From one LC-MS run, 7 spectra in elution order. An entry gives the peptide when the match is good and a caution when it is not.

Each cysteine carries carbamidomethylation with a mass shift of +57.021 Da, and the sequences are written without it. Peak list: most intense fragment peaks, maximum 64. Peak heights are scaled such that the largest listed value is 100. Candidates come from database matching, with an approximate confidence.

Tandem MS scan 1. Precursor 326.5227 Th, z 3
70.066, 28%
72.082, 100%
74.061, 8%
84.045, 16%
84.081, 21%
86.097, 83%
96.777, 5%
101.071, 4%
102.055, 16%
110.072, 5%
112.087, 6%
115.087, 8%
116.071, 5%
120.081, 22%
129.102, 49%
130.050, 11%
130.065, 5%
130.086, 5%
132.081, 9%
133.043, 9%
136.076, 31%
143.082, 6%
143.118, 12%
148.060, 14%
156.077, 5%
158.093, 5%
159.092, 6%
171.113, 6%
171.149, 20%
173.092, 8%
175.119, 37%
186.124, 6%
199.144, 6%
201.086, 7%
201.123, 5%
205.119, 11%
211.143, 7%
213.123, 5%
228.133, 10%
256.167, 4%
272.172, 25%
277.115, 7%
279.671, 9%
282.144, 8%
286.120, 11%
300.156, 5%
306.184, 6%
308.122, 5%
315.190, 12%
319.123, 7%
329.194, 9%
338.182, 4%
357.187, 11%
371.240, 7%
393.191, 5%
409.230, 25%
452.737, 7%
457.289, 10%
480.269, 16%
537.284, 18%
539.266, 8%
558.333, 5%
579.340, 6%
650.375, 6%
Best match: VVAAVEPHR
Certainty: moderate, 75%
Measured neutral mass: 976.546 Da
Peak identities:
72.08	imm. V
175.12	y1
70.07	imm. P
409.23	y3
171.15	a2
84.05	imm. E-H2O
102.06	imm. E
205.12	y3^2
282.14	int(AVE-H2O)
199.14	b2
112.09	imm. R-NH3
110.07	imm. H
158.09	y1-NH3
300.16	int(AVE)

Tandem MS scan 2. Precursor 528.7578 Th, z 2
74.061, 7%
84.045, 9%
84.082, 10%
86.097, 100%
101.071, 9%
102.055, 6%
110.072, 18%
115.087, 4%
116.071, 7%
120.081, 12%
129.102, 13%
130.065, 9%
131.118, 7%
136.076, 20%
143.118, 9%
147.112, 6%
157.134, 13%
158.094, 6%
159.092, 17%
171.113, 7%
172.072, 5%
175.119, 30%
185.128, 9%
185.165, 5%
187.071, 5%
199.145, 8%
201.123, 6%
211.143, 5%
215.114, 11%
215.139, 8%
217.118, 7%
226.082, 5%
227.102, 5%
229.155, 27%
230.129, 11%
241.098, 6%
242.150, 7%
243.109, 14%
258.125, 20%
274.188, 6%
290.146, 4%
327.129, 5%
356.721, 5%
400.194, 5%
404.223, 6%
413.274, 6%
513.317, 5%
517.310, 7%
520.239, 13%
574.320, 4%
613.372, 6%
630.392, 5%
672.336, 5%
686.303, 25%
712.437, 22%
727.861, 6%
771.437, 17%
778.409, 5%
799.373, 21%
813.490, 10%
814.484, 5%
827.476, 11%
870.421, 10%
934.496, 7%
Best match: WAIGMAHDR
Certainty: very high, 99%
Molecular formula: C46H69N15O12S
Measured neutral mass: 1055.501 Da
Order taken from the database: G4-H7
Peak identities:
86.10	imm. L/I
175.12	y1
686.30	y6
799.37	y7
258.13	b2
110.07	imm. H
159.09	imm. W
520.24	precursor-NH3^2
157.13	int(AI-CO)
230.13	a2
870.42	y8
143.12	int(IG-CO)
185.13	int(AI)
171.11	int(IG)
242.15	int(AIG)
158.09	y1-NH3
400.19	y7^2
290.15	y2

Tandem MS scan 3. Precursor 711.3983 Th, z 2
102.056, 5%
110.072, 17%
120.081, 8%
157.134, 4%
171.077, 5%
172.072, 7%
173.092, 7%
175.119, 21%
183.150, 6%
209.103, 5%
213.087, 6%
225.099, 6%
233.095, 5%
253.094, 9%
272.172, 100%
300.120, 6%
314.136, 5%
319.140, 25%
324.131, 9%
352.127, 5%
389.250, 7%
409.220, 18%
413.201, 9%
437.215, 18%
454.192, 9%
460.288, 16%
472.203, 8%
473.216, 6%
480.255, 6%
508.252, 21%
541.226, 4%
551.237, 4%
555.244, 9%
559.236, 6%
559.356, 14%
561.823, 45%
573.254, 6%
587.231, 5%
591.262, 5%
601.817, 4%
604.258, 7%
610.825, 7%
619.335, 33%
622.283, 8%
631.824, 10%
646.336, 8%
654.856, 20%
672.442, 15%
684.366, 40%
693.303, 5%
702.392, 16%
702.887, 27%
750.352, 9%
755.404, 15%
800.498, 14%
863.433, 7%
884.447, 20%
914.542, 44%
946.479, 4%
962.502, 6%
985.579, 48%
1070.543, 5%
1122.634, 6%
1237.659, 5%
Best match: IADHANQLVATIR
Certainty: very high, 99%
Molecular formula: C61H104N20O19
Measured neutral mass: 1420.782 Da
Order taken from the database: T11-I12
Peak identities:
985.58	y9
561.82	y10^2
914.54	y8
619.34	y11^2
702.89	precursor-NH3^2
508.25	b5
175.12	y1
654.86	y12^2
437.22	b4
409.22	a4
110.07	imm. H
702.39	precursor-H2O^2
460.29	y4
672.44	y6
559.36	y5
800.50	y7
750.35	b7
253.09	int(DH)
324.13	int(ADH)
646.34	y12-NH3^2
389.25	y3
610.83	y11-NH3^2
863.43	b8
173.09	int(AT)
1122.63	y10
962.50	b9
480.26	a5
225.10	int(DH-CO)
1237.66	y11
209.10	int(HA)
157.13	a2

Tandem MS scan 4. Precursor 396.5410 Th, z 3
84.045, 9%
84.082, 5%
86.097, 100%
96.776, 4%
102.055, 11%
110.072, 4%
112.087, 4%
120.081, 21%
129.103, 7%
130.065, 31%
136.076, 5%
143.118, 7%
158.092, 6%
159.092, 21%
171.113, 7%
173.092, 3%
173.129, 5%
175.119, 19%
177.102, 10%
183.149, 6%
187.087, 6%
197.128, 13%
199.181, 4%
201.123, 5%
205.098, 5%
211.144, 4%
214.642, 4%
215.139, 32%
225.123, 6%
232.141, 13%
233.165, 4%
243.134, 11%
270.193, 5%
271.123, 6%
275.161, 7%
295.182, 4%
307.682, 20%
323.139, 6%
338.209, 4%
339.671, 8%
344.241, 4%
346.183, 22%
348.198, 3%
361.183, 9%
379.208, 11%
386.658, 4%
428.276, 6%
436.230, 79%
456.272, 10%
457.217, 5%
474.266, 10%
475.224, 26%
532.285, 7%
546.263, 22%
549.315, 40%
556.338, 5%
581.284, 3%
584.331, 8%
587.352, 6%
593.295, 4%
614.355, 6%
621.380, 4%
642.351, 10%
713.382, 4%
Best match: RLWWAEGNR
Certainty: very high, 99%
Molecular formula: C54H78N18O13
Measured neutral mass: 1186.601 Da
Order taken from the database: R1-L2, G7-N8
Peak identities:
86.10	imm. L/I
475.22	y4
346.18	y3
546.26	y5
159.09	imm. W
175.12	y1
102.06	imm. E
456.27	b3
642.35	b4
84.05	imm. E-H2O
428.28	a3
614.36	a4
158.09	y1-NH3
457.22	y4-H2O
270.19	b2
112.09	imm. R-NH3
713.38	b5

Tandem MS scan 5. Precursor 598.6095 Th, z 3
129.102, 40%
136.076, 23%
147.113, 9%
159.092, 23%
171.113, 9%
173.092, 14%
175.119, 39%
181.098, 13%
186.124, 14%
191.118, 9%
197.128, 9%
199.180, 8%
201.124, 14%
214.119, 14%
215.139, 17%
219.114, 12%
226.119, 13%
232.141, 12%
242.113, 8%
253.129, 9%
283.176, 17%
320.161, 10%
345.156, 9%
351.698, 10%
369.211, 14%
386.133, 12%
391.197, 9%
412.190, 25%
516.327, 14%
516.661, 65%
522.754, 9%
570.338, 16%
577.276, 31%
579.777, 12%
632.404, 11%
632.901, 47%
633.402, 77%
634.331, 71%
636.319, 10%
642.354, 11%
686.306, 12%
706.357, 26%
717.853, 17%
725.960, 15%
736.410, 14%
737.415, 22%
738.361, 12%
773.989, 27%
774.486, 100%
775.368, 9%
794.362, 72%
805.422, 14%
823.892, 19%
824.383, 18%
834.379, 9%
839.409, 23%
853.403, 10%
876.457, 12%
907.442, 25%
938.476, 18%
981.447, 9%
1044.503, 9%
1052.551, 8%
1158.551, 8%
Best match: M[+15.9949]PDYINHICPQFSR
Certainty: very high, 99%
Molecular formula: C78H116N22O23S2
Measured neutral mass: 1792.807 Da
Order taken from the database: P10-S13
Peak identities:
794.36	y6
634.33	y5
175.12	y1
577.28	precursor-CH4SO^3
907.44	y7
136.08	imm. Y
823.89	y13^2
717.85	y11^2
181.10	b2-CH4SO
579.78	y9^2
636.32	y10^2
775.37	y12^2
1044.50	y8
391.20	int(YIN)
522.75	y8^2
1158.55	y9

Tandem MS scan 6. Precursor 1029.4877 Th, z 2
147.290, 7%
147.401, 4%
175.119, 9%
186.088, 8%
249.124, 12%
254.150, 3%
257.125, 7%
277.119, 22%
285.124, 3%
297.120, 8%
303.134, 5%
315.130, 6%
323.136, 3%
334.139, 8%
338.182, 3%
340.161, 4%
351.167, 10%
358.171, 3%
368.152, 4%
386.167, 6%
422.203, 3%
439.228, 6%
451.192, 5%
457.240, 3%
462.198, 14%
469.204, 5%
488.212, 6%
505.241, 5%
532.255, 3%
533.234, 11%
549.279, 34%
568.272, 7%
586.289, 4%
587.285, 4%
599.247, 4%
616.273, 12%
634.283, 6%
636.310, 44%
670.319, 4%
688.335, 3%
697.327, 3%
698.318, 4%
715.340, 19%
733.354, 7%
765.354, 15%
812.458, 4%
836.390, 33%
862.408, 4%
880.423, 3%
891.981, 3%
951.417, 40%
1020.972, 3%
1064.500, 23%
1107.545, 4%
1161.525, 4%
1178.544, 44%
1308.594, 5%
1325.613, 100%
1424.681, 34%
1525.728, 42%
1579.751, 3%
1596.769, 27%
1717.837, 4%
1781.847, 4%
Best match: FEGQATVFNLDAESPNYR
Certainty: very high, 99%
Molecular formula: C91H132N24O31
Measured neutral mass: 2056.961 Da
Order taken from the database: F1-E2, P15-N16
Peak identities:
1325.61	y11
1178.54	y10
636.31	y5
1525.73	y13
951.42	y8
549.28	y4
1424.68	y12
836.39	y7
1596.77	y14
1064.50	y9
277.12	b2
715.34	b7-H2O
765.35	y6
462.20	b4
249.12	a2
616.27	b6-H2O
533.23	b5
175.12	y1
297.12	int(EGQ-H2O)
186.09	int(GQ)
334.14	b3
733.35	b7
257.13	int(GQA)
315.13	int(EGQ)
634.28	b6
386.17	int(EGQA)
505.24	a5
1308.59	y11-NH3
862.41	b8-H2O
1161.53	y10-NH3
1107.55	b10
1781.85	y16
1020.97	precursor-NH3^2
358.17	int(GQAT)
880.42	b8
338.18	y2
1579.75	y14-NH3
532.26	y4-NH3

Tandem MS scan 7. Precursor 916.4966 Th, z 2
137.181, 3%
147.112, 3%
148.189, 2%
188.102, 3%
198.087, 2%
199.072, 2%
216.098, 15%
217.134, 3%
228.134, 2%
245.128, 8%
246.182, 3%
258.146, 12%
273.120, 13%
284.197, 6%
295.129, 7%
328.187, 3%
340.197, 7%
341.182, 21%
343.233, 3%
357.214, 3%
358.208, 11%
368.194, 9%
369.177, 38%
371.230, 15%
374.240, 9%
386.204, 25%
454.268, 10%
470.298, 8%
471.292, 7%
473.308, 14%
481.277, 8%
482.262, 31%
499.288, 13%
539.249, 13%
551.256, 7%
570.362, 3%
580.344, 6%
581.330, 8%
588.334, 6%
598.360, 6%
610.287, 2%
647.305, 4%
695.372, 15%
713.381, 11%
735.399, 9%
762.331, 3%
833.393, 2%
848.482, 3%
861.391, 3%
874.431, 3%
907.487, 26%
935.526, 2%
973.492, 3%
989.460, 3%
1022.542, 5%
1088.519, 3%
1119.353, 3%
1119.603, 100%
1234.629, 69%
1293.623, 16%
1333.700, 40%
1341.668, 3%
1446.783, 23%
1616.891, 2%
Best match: QTGVLVDPSSLFDVQVK
Certainty: very high, 99%
Molecular formula: C82H134N20O27
Measured neutral mass: 1830.979 Da
Order taken from the database: Q1-V4
Peak identities:
1119.60	y10
1234.63	y11
1333.70	y12
369.18	b4-NH3
482.26	b5-NH3
907.49	precursor-H2O^2
386.20	b4
1446.78	y13
695.37	b7-H2O
371.23	int(TGVL)
473.31	y4
499.29	b5
258.15	int(TGV)
713.38	b7
358.21	a4
735.40	y6
368.19	b4-H2O
374.24	y3
481.28	b5-H2O
581.33	b6-NH3
471.29	a5
588.33	y5
598.36	b6
580.34	b6-H2O
1022.54	y9
647.31	int(PSSLFD)
328.19	int(LVD)
570.36	a6
246.18	y2
848.48	y7
357.21	y3-NH3
1341.67	b13-H2O
147.11	y1
935.53	y8
228.13	int(VQ)

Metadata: Recorded for this sample: organism: Synechococcus; treatment: cyanophage infection. Proteins were subjected to digestion with trypsin. Spectra from Q Exactive, fragmentation method HCD.